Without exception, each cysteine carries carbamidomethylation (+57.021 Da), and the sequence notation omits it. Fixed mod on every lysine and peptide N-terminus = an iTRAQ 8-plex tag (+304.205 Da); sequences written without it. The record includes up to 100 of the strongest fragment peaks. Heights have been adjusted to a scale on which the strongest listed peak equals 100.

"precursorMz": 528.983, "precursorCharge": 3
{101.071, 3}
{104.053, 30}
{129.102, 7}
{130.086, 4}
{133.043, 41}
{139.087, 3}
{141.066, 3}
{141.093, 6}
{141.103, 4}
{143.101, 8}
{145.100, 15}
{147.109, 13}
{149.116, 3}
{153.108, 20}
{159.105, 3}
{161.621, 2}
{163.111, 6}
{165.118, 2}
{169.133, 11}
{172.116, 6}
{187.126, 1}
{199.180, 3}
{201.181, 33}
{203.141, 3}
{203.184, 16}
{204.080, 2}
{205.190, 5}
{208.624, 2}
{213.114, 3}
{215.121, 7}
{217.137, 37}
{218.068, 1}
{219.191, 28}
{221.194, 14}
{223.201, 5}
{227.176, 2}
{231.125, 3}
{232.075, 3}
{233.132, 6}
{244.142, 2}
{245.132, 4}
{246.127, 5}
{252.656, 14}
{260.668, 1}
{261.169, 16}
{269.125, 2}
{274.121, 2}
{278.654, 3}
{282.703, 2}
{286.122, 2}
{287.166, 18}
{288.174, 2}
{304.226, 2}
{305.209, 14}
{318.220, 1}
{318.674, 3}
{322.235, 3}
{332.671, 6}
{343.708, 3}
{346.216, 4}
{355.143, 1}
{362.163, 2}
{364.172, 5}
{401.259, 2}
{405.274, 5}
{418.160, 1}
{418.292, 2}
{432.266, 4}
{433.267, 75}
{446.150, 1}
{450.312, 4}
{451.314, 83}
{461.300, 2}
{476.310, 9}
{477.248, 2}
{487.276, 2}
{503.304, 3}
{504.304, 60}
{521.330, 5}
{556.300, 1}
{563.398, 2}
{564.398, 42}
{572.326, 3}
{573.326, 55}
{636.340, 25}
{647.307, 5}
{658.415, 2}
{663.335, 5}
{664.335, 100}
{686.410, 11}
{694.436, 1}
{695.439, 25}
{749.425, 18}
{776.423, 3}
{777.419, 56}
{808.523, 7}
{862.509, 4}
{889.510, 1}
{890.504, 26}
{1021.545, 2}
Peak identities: 451.314 (y1), 564.398 (y2), 282.703 (y2++), 695.439 (y3), 808.523 (y4), 433.267 (b1), 504.304 (b2), 664.335 (b3), 777.419 (b4), 890.504 (b5), 1021.545 (b6), 487.276 (b2-NH3), 647.307 (b3-NH3), 405.274 (a1), 476.310 (a2), 636.340 (a3), 749.425 (a4), 862.509 (a5), 199.180 (int IL-CO), 204.080 (int AC-CO), 217.137 (int LM-CO), 227.176 (int IL), 232.075 (int AC), 245.132 (int LM), 246.127 (int CI-CO), 274.121 (int CI), 101.071 (imm(Q)), 104.053 (imm(M)), 133.043 (imm(C(cam))), 305.209 (intact tag)
Sequence: QACILMIK
Confidence in the match: 99%
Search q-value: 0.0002; Residues whose order the peaks leave open: none

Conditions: The sample was sourced from Capra hircus. Sample conditions: strain: Anhui white goat; material: ovary; itraq mix: prepubertal and pubertal ovaries. The digestion used trypsin. The spectra were recorded on Q Exactive HF.